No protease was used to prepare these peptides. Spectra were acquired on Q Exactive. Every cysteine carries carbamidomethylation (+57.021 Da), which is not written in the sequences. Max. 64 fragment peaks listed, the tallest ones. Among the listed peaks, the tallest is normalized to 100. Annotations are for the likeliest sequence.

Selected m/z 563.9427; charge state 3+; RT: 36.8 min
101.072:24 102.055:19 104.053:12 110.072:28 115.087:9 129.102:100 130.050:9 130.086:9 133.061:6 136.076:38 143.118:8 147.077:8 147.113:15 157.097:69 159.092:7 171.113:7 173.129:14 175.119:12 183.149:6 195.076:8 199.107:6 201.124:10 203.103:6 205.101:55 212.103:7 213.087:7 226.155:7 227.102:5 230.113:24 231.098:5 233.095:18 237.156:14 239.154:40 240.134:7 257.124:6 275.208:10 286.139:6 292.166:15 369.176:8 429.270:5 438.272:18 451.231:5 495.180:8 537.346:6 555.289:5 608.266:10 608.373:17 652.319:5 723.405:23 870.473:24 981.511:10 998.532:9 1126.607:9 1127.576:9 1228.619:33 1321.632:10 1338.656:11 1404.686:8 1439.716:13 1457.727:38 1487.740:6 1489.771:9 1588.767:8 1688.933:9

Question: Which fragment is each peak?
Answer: 147.113 y1 +K, 275.208 y2 +K, 438.272 y3 +Y, 608.373 y5 +AV, 723.405 y6 +D, 870.473 y7 +F, 998.532 y8 +Q, 1127.576 y9 +E, 1228.619 y10 +T, 1457.727 y12 +TQ, 1588.767 y13 +M, 233.095 b2 +TM, 129.102 y1-H2O, 130.086 y1-NH3, 981.511 y8-NH3, 555.289 y9-H2O++, 1439.716 y12-H2O, 205.101 a2, 286.139 internal DAV, 101.072 imm(Q), 102.055 imm(E), 104.053 imm(M), 136.076 imm(Y)

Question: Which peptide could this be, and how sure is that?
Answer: {"TMTQTEQFDAVYKK": "99%"}

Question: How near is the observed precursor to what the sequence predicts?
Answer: By calculation the m/z is 563.9433, which means an error of -1.0 ppm.

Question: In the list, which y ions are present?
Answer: y1, y2, y3, y5, y6, y7, y8, y9, y10, y12 and y13.

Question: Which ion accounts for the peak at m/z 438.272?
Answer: The peak at m/z 438.272 belongs to y3, i.e. the last 3 residues (YKK), charge 1+.